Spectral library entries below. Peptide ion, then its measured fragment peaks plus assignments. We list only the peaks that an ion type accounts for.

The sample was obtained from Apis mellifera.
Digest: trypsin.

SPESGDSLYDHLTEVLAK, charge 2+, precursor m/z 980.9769
70.065(677) [immonium P]
84.046(446) [immonium E-H2O]
86.096(1000) [immonium L/I]
129.102(217) [y1-H2O+]
147.110(323) [y1+]
157.098(323) [a2+]
185.095(631) [b2+]
200.137(283) [y2-H2O+]
218.149(640) [y2+]
227.099(591) [int PE]
296.123(926) [b3-H2O+]
314.135(677) [b3+]
331.239(980) [y3+]
440.187(226) [b5-H2O+]
486.191(440) [int PESGD]
555.214(191) [b6-H2O+]
573.223(677) [b6+]
642.286(320) [b12-H2O++]
651.286(257) [b12++]
766.330(634) [b14++]
815.871(226) [b15++]
824.413(329) [y15++]
872.404(220) [b16++]
879.929(451) [y16-H2O++]
907.931(223) [b17++]
910.542(211) [y8+]
928.445(194) [y17-H2O++]
937.462(417) [y17++]
971.958(503) [parent-H2O++]
972.486(243) [parent-NH3++]
1025.580(792) [y9+]
1188.619(243) [y10+]
1301.578(186) [b12+]
1388.740(377) [y12+]
1560.801(163) [y14+]
How sure: 99%

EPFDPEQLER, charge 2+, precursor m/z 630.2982
70.066(367) [immonium P]
84.047(49) [immonium E-H2O]
86.097(32) [immonium L/I]
101.073(18) [immonium Q]
102.058(65) [immonium E]
120.083(806) [immonium F]
158.090(14) [y1-NH3+]
175.119(185) [y1+]
199.108(105) [a2+]
209.093(192) [b2-H2O+]
227.105(87) [b2+]
235.105(47) [int FD-CO]
258.108(25) [int EQ]
263.103(158) [int FD]
304.158(109) [y2+]
355.160(106) [int PEQ]
360.154(38) [int PFD]
377.693(31) [y6-NH3++]
386.204(234) [y6++]
417.244(51) [y3+]
471.184(91) [b4-H2O+]
527.296(54) [y4-H2O+]
528.282(79) [y4-NH3+]
545.300(248) [y4+]
597.291(23) [int PEQLE]
657.319(36) [y5-NH3+]
674.345(87) [y5+]
675.337(19) [y5+ M+1]
753.385(18) [y6-H2O+]
754.371(31) [y6-NH3+]
771.399(1000) [y6+]
772.393(125) [y6+ M+1]
886.427(94) [y7+]
1033.494(120) [y8+]
How sure: 99%